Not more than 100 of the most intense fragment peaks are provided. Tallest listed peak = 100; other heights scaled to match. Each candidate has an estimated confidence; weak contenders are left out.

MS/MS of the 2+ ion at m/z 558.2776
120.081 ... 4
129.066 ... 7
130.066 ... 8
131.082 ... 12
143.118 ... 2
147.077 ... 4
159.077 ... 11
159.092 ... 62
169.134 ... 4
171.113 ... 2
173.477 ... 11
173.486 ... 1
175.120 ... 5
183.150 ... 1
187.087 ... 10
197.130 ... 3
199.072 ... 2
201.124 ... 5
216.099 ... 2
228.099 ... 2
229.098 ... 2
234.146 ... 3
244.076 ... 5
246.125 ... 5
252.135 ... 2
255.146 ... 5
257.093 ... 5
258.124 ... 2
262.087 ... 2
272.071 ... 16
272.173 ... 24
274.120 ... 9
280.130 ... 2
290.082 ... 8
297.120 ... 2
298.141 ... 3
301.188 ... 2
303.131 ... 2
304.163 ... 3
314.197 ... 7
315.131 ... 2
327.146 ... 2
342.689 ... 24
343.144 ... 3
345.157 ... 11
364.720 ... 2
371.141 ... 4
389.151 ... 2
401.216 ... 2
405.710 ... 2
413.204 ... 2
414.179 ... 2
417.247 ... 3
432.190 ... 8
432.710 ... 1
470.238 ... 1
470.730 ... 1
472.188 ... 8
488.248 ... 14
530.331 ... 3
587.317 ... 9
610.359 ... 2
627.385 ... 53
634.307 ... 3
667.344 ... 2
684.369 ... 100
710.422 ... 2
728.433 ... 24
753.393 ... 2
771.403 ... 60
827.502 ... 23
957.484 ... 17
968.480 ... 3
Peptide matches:
- SAWSPVSEPR (99%)
Modified residues: none
Formula: C49H74N14O16
Monoisotopic mass: 1114.5407 Da
Bonds covered: 8 of 9
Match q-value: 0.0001
Labelled peaks: 131.082 -> a2, 159.077 -> b2, 159.092 -> immonium W, 169.134 -> int. PV-CO, 175.120 -> y1, 197.130 -> int. PV, 246.125 -> int. WS-CO, 255.146 -> y2-NH3, 258.124 -> int. AW, 272.173 -> y2, 274.120 -> int. WS, 327.146 -> b3-H2O, 342.689 -> y6++, 345.157 -> b3, 401.216 -> y3, 413.204 -> int. PVSE, 414.179 -> b4-H2O, 432.190 -> b4, 470.238 -> y4-H2O, 470.730 -> y8-NH3++, 488.248 -> y4, 587.317 -> y5, 667.344 -> y6-NH3, 684.369 -> y6, 753.393 -> y7-H2O, 771.403 -> y7, 957.484 -> y8
Probably co-isolated: EC(cam)VTPLIER (2+), giving 290.082 -> b2, 304.163 -> y2, 389.151 -> b3, 417.247 -> y3, 530.331 -> y4, 627.385 -> y5, 728.433 -> y6, 827.502 -> y7

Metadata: The sample comes from Nitratidesulfovibrio vulgaris str. Hildenborough. Protein cleavage by trypsin. Fragmentation: HCD; instrument: Orbitrap Fusion.